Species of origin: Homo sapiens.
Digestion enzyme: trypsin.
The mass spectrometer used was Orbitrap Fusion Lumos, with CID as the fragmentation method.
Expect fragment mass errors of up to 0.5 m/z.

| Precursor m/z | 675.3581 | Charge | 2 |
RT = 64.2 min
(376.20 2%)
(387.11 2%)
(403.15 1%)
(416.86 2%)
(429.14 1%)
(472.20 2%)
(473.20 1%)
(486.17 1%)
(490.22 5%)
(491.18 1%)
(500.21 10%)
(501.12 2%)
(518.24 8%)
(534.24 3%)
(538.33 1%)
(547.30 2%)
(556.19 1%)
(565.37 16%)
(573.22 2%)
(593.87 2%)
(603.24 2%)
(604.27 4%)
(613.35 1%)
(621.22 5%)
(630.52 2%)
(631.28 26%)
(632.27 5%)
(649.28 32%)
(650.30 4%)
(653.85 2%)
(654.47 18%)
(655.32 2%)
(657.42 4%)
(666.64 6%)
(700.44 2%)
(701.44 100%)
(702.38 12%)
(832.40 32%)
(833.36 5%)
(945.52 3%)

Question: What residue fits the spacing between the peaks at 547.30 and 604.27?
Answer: Spacing 56.97 -> glycine (G), residue mass 57.02.

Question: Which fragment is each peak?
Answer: 547.30 is y3, 604.27 is y4, 701.44 is y5, 832.40 is y6, 945.52 is y7, 565.37 is y9(2+), 593.87 is y10(2+), 518.24 is b5, 649.28 is b6, 472.20 is y2-H2O, 500.21 is b5-H2O, 631.28 is b6-H2O, 621.22 is a6, 501.12 is b5-H2O+i, 650.30 is b6+i, 702.38 is y5+i, 833.36 is y6+i

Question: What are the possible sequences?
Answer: YGPSLMPGGNK[+229.1629]
Estimated probability: 99%

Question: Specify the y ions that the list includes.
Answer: y3, y4, y5, y6, y7, y9 and y10.

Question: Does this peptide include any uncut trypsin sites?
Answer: None.